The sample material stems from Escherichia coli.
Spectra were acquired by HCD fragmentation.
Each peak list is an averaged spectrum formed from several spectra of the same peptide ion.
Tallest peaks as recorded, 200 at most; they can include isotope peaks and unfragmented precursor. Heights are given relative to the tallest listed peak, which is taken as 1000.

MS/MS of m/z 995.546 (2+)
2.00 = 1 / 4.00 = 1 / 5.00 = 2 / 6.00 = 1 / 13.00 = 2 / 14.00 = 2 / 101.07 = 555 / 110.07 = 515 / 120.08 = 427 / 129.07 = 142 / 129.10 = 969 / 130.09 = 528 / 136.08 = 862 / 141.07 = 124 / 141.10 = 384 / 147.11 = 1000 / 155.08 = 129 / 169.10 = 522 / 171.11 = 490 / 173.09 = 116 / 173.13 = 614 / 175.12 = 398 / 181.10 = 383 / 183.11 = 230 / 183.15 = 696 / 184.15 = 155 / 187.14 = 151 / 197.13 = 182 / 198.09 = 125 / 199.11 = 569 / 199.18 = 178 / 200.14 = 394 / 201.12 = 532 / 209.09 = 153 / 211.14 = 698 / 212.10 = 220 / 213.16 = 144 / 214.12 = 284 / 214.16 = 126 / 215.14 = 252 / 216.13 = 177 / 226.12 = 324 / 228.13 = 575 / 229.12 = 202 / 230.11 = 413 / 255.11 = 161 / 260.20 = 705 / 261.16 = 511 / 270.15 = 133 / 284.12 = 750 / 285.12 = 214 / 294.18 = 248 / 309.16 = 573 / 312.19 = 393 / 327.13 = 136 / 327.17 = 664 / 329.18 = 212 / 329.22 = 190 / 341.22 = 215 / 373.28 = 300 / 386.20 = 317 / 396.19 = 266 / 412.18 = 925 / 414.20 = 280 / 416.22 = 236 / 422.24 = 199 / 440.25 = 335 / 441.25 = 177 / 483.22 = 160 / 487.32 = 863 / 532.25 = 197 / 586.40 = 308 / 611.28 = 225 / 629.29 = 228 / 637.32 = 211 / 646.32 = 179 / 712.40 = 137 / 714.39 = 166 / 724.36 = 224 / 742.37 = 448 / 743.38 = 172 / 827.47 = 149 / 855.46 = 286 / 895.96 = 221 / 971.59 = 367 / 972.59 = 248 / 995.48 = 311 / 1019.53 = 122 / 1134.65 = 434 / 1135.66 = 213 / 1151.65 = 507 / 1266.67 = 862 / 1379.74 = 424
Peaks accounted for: 101.07 -> imm. Q, 129.10 -> y1-H2O, 130.09 -> y1-NH3, 136.08 -> imm. Y, 147.11 -> y1, 183.15 -> a2, 184.15 -> a2 isotope, 211.14 -> b2, 260.20 -> y2, 294.18 -> b3-H2O, 309.16 -> PTQ-H2O internal, 312.19 -> b3, 327.17 -> PTQ internal, 329.18 -> SQL internal, 341.22 -> NLL internal, 373.28 -> y3, 414.20 -> PTQS internal, 416.22 -> SSQL internal, 422.24 -> b4-H2O, 440.25 -> b4, 441.25 -> b4 isotope, 487.32 -> y4, 586.40 -> y5, 629.29 -> PTQSSQ internal, 714.39 -> a7, 724.36 -> b7-H2O, 742.37 -> b7, 743.38 -> b7 isotope, 827.47 -> a8, 855.46 -> b8
Leading candidate: LPTQSSQLYGTN[Deamidated]LVNLLK
Reliability: 0.95
Modified residues: deamidation on N12
Chemical formula: C89H148N22O29
Theoretical neutral mass: 1989.0783 Da
Cleavages seen: 10 of 17
Protein: NAD(P) transhydrogenase subunit alpha (pntA, P07001)
Organism: Escherichia coli
Order taken from the database: L1-P2, S5-Q7, Y9-L13